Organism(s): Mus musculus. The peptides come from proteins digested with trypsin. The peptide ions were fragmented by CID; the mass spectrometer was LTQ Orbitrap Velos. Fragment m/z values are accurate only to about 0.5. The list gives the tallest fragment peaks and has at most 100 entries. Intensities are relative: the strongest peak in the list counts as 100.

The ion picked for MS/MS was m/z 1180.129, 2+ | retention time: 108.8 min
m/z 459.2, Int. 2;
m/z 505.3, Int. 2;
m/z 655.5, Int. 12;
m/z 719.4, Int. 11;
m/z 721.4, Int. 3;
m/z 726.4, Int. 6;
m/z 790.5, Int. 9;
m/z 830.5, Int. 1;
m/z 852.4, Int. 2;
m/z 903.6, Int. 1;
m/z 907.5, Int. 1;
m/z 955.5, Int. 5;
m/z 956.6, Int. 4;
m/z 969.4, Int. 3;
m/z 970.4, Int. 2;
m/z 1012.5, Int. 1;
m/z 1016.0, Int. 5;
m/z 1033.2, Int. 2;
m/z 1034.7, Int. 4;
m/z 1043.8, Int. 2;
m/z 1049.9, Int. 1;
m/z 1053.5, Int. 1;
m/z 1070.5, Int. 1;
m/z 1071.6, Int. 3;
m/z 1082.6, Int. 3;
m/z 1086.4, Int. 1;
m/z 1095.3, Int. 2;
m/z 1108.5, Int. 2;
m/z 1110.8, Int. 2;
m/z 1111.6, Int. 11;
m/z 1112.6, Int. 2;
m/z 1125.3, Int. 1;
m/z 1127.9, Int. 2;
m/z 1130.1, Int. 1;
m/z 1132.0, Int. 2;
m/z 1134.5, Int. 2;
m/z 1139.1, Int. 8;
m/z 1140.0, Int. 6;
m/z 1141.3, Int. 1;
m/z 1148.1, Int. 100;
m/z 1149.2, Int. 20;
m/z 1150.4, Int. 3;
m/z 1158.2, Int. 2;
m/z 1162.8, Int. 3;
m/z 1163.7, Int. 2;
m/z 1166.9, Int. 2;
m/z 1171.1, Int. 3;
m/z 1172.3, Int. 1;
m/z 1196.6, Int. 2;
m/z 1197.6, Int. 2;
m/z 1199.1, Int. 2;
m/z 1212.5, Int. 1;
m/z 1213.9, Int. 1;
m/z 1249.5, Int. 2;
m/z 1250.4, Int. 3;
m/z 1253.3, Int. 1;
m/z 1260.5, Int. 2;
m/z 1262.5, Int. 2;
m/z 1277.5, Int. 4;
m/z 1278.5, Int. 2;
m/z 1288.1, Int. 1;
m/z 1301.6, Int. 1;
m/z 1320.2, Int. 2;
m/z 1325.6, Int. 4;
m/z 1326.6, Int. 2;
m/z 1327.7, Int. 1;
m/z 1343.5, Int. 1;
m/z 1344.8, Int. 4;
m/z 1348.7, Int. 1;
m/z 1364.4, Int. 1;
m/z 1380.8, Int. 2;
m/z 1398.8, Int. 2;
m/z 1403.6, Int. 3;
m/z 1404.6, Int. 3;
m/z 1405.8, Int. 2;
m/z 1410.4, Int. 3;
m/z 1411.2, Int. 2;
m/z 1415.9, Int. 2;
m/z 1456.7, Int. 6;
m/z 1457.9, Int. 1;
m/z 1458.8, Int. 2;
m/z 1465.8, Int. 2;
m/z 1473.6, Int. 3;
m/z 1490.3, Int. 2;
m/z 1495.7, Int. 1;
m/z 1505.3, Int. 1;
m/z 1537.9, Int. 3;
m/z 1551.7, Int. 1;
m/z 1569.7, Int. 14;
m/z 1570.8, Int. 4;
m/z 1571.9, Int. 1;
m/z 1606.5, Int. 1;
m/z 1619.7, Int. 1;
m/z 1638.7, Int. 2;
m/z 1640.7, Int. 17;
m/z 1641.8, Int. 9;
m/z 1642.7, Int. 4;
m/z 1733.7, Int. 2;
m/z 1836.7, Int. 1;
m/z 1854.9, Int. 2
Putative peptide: [TMT6plex]-AGFSETFLNEMIAPVM[Oxidation]K[TMT6plex] - 99%
Modified residues: a TMT 6/10/11-plex tag on the N-terminus, oxidation on M16 and a TMT 6/10/11-plex tag on K17; Elemental formula: C101[13C]8H173N21[15N]2O30S2; Cleavages seen: 9 of 16; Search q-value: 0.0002; Protein match: Prenylcysteine oxidase 1 (Pcyox1, Q9CQF9); Protein positions: 206-222; Organism: Mus musculus
Annotated peaks: 1640.7: b13, 1569.7: b12, 719.4: y4, 790.5: y5, 1641.8: b13 13C, 1456.7: b11, 1325.6: b10, 1570.8: b12 13C, 721.4: b5, 1082.6: b8, 1171.1: precursor-H2O++, 969.4: b7, 1537.9: y11, 1638.7: y12, 1196.6: b9, 1326.6: b10 13C, 1197.6: b9 13C, 970.4: b7 13C